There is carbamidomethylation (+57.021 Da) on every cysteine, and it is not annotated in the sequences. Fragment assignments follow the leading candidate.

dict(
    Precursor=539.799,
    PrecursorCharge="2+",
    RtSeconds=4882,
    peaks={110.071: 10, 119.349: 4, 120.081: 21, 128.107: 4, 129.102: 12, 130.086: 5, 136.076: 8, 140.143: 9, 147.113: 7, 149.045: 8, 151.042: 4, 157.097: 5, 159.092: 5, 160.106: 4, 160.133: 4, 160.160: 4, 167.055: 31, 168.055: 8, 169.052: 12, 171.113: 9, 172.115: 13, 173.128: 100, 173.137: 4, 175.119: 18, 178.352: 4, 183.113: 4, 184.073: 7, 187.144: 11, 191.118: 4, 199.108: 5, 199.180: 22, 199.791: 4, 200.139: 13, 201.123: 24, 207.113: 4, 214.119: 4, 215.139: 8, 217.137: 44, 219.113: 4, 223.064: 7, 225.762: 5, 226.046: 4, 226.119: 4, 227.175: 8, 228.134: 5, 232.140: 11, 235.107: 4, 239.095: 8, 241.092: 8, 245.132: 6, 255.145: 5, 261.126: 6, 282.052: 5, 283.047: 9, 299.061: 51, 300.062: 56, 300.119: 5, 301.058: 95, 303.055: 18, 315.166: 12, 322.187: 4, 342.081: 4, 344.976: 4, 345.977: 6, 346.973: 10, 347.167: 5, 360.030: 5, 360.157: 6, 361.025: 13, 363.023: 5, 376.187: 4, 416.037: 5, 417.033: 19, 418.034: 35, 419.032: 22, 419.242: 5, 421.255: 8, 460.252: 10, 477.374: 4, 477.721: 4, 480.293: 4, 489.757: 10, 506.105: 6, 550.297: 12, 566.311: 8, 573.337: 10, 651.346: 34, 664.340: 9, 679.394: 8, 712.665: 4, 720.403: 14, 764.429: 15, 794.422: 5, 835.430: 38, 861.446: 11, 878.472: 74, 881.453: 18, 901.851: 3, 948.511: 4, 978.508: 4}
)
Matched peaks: y1 175.119; y2 322.187; y3 421.255; y4 550.297; y5 651.346; y6 764.429; y7 878.472; b2 201.123; b3 315.166; y7-NH3 861.446; b2-H2O 183.113; a2 173.128; int(EVF) 376.187; immonium F 120.081
Peptide: TVNLTEVFR
Est. probability: 0.99
PTMs: none | Molecular formula: C48H79N13O15 | Intensity explained: 27% | Bonds covered: 7 of 8 | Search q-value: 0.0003 | Protein: ATP-dependent DNA helicase PIF1 (PIF1, A0A0F7ST27) | Protein positions: 344-352 | Order taken from the database: T1-V2

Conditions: Biological source: Phaffia rhodozyma. Proteins were subjected to digestion with trypsin. The peptide ions were fragmented by HCD; the mass spectrometer was Q Exactive HF-X.